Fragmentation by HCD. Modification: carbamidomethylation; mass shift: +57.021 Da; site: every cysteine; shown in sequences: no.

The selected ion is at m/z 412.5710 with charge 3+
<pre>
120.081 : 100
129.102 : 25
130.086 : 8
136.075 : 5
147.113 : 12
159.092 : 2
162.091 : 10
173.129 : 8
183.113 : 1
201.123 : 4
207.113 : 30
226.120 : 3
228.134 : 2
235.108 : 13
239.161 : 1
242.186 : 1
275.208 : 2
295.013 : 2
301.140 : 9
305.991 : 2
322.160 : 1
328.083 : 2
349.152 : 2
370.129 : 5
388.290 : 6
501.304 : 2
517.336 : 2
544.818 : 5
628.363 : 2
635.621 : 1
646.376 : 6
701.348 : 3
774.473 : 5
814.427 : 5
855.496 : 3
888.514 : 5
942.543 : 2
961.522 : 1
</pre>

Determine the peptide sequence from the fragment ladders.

Given a precursor m/z of 412.5710 and a charge of 3+, the neutral mass equals 1234.691 Da.

The y-ion series, read from the C-terminus, with a start of 19.018 (water plus a proton):
y1 147.113: +128.095 = K
y2 275.208: +128.095 = K
y3 388.290: +113.082 = L/I
y4 517.336: +129.046 = E
y5 646.376: +129.040 = E
y6 774.473: +128.097 = K
y7 888.514: +114.041 = N
Last y ion to whole peptide (MH+): 347.18 = residues not identified by this step

These steps get as far as [347.18 Da]NKEELKK, leaving the gaps open. L stands for leucine or isoleucine, which have the same mass.

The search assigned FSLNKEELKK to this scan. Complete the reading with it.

FSL accounts for the 347.18 gap (calc. 347.185).
The whole peptide comes to 1234.692 Da, against 1234.691 measured.

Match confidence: very strong
Assigned peaks:
120.081,imm F
129.102,y1-H2O+
130.086,y1-NH3+
147.113,y1+
173.129,internal SL-CO
183.113,internal SL-H2O
201.123,internal SL
207.113,a2+
228.134,internal LN
235.108,b2+
242.186,internal LK
275.208,y2+
388.290,y3+
501.304,y8++
517.336,y4+
544.818,y9++
628.363,y5-H2O+
646.376,y5+
774.473,y6+
888.514,y7+